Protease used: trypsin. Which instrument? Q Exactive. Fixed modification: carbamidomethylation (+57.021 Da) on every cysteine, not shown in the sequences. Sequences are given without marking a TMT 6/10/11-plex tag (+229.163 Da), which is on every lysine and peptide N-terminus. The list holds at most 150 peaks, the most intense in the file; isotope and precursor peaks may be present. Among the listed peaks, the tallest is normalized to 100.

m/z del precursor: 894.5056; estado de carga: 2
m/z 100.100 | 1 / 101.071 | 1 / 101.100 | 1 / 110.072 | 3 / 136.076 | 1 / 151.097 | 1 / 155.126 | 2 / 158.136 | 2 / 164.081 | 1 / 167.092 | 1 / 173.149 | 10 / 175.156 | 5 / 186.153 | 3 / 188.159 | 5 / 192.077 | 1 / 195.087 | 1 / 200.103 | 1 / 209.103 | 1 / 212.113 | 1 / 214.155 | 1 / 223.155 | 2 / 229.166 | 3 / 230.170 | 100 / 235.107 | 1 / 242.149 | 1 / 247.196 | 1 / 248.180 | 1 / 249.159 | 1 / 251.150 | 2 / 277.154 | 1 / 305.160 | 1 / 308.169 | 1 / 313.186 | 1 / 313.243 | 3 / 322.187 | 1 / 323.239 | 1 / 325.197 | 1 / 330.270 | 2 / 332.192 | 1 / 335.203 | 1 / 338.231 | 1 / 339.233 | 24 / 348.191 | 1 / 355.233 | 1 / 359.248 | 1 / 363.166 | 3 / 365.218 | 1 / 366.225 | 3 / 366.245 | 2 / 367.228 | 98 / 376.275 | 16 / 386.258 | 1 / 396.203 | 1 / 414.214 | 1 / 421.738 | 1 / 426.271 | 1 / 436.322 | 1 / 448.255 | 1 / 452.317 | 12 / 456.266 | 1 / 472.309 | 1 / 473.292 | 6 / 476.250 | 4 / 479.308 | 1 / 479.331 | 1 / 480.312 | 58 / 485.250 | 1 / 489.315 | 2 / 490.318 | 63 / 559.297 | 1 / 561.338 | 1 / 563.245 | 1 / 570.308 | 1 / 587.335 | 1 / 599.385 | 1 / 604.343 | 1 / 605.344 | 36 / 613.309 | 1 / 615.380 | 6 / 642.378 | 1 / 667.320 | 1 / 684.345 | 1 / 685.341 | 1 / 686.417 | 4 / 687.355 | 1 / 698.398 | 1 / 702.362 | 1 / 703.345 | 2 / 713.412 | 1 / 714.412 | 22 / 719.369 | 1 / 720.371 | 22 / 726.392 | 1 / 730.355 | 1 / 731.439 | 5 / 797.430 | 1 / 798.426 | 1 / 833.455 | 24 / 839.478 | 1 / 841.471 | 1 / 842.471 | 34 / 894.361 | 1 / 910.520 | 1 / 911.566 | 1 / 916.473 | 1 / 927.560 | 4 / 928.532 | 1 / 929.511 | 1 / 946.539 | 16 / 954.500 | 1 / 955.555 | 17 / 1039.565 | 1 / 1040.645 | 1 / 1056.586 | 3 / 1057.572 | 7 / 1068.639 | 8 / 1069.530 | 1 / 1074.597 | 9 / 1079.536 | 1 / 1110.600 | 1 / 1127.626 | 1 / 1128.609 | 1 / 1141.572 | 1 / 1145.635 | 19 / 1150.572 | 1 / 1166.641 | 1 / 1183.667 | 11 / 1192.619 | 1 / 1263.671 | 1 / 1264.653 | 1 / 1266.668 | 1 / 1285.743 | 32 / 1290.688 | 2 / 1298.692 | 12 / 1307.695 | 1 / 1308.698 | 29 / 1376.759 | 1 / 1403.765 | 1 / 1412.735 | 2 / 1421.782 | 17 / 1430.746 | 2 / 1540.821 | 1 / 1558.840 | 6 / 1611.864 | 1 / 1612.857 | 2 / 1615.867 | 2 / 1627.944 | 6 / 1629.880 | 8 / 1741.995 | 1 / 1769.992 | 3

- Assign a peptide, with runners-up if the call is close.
  HIYAQIIDDNK
Certainty: 99%
Close rivals: none found

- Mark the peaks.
  376.275,y1 +K
490.318,y2 +N
605.344,y3 +D
720.371,y4 +D
833.455,y5 +I
946.539,y6 +I
1074.597,y7 +Q
1145.635,y8 +A
1308.698,y9 +Y
1421.782,y10 +I
367.228,b1 +H
480.312,b2 +I
714.412,b4 +YA
842.471,b5 +Q
421.738,b5(2+)
955.555,b6 +I
1068.639,b7 +I
1183.667,b8 +D
1298.692,b9 +D
1412.735,b10 +N
359.248,y1-NH3
472.309,y2-H2O
473.292,y2-NH3
587.335,y3-H2O
702.362,y4-H2O
703.345,y4-NH3
928.532,y6-H2O
929.511,y6-NH3
1056.586,y7-H2O
1057.572,y7-NH3
1127.626,y8-H2O
1128.609,y8-NH3
1290.688,y9-H2O
1403.765,y10-H2O
1166.641,b8-NH3
339.233,a1
452.317,a2
615.380,a3
686.417,a4
927.560,a6
1040.645,a7
200.103,int(AQ)
214.155,int(QI-CO)
235.107,int(YA)
242.149,int(QI)
249.159,int(IY-CO)
277.154,int(IY)
313.186,int(AQI)
348.191,int(IYA)
355.233,int(QII)
363.166,int(YAQ)
426.271,int(AQII)
476.250,int(IYAQ)
101.071,imm. Q
110.072,imm. H
136.076,imm. Y
230.170,tag ion

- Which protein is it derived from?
  Large ribosomal subunit protein uL18 (rplR, Q99S37), residues 39 to 49.

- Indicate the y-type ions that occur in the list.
  y1, y2, y3, y4, y5, y6, y7, y8, y9 and y10.

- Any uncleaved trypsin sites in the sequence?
  None.

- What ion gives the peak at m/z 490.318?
  It is y2 at m/z 490.318: the last 2 residues (NK), charge 1+.